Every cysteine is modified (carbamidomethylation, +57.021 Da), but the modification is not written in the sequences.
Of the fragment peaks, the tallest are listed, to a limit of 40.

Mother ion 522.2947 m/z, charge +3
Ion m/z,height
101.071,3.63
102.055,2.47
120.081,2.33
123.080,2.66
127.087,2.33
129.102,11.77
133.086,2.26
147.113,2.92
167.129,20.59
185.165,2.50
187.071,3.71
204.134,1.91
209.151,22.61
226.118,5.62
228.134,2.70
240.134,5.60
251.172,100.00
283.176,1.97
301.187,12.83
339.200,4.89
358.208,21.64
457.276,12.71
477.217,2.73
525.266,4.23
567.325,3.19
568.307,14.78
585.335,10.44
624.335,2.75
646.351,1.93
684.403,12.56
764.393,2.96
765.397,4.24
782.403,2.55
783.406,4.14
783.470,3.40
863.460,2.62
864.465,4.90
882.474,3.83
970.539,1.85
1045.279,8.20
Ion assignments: 147.11 -> y1 | 204.13 -> y2 | 301.19 -> y3 | 358.21 -> y4 | 457.28 -> y5 | 585.34 -> y6 | 684.40 -> y7 | 783.47 -> y8 | 782.40 -> b7 | 129.10 -> y1-H2O | 283.18 -> y3-H2O | 568.31 -> y6-NH3 | 240.13 -> b2-H2O | 764.39 -> b7-H2O | 863.46 -> b8-H2O | 624.34 -> b12-NH3++ | 102.06 -> a1 | 339.20 -> int. PQI | 525.27 -> int. PQIGE | 101.07 -> Imm-Q
Peptide candidates:
#1 EKPQIGEVVQVGPGK (confidence 99%)
Mods: none; Elemental formula: C69H117N19O22; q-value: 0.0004; Source protein: Co-chaperonin GroES (groES, Q05971); Protein positions: 41-55; Taxon: Synechocystis sp.; Measured neutral mass: 1563.862 Da

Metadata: Organism(s): Synechocystis sp. PCC 6803. Sample conditions: strain: PCC 6803; material: cells; genotype: wild type with plasmid pVZ322S expressing Chr1_116115-3xFLAG; treatment: bait: Chr1_116115-3xFLAG; time: 24 h after rhamnose induction; medium: CD medium (high-density cultivation); extract: anti-FLAG co-immunoprecipitation eluate. Proteins were subjected to digestion with trypsin. Acquisition instrument: Q Exactive HF. Charge deconvolution was applied to those fragments whose charge was readable.